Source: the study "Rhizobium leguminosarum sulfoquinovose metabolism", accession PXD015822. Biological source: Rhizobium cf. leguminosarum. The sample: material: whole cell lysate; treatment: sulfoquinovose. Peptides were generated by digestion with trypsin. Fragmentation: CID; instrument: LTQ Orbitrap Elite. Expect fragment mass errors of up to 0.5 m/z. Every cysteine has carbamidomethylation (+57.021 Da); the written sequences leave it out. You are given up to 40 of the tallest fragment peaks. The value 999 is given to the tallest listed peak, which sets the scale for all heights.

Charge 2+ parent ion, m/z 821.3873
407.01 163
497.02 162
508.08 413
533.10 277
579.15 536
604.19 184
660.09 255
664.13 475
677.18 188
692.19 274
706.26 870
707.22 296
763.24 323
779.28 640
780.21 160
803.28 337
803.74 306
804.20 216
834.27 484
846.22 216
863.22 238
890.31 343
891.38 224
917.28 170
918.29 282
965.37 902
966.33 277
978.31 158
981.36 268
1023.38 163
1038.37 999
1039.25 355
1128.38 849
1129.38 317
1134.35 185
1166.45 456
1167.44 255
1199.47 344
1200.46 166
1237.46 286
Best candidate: AADNAAYWSIATTMR (99%)
PTMs: none
Elemental formula: C71H108N20O23S
Calculated monoisotopic mass: 1640.7617 Da
Precursor mass error: -1.0 ppm
Matched intensity: 45%
Bonds covered: 8 of 14
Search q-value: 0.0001
Precursor neutral mass: 1640.760 Da
Residues the ladder does not order: A1-A5, T13-R15
Fragment annotation:
- 407.01: y3
- 497.02: b6-NH3
- 508.08: y4
- 579.15: y5
- 660.09: b7-NH3
- 677.18: b7
- 692.19: y6
- 779.28: y7
- 780.21: y7 13C
- 846.22: b8-NH3
- 863.22: b8
- 965.37: y8
- 966.33: y8 13C
- 1128.38: y9
- 1129.38: y9 13C
- 1134.35: b11
- 1199.47: y10
- 1200.46: y10 13C